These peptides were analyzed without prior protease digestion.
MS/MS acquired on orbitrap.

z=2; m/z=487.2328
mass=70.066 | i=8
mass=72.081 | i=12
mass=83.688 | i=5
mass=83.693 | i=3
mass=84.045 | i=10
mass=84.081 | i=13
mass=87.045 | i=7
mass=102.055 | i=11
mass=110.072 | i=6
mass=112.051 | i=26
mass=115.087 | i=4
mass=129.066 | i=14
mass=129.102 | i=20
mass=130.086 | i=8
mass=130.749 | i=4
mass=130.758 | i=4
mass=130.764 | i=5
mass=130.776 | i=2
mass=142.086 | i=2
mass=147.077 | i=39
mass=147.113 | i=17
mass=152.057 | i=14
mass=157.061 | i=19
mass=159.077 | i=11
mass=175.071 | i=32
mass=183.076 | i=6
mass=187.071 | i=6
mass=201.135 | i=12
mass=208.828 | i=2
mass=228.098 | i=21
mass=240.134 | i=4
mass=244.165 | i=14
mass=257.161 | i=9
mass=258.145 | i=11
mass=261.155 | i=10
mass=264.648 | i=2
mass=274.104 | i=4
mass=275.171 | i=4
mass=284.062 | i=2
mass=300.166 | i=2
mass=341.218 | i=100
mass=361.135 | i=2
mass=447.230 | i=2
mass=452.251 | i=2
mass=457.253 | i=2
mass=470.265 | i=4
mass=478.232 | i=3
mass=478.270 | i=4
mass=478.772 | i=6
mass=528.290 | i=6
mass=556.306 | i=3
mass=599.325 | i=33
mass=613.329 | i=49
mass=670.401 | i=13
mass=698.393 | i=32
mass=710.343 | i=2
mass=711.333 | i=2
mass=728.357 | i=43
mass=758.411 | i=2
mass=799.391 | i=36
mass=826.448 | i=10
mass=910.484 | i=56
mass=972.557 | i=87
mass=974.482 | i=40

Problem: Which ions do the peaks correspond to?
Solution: 147.113 = y1 +K, 244.165 = y2 +P, 341.218 = y3 +P, 556.306 = y5 +SQ, 613.329 = y6 +G, 728.357 = y7 +D, 799.391 = y8 +A, 175.071 = b2 +SS, 361.135 = b4 +AD, 129.102 = y1-H2O, 130.086 = y1-NH3, 452.251 = y4-NH3, 710.343 = y7-H2O, 711.333 = y7-NH3, 157.061 = b2-H2O, 228.098 = b3-H2O, 147.077 = a2, 478.232 = precursor-H2O 2+, 159.077 = int(SA), 187.071 = int(AD), 274.104 = int(SAD), 70.066 = immonium P, 84.045 = immonium Q-NH3, 84.081 = immonium K-NH3

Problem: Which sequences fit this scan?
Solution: SSADGSQPPK
Confidence: 99%

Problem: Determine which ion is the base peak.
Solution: Ion y3 is the peak at m/z 341.218: the last 3 residues (PPK), charge 1+.

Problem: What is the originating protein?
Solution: Retinoblastoma-binding protein 5 (RBBP5, Q15291), residues 440 to 449.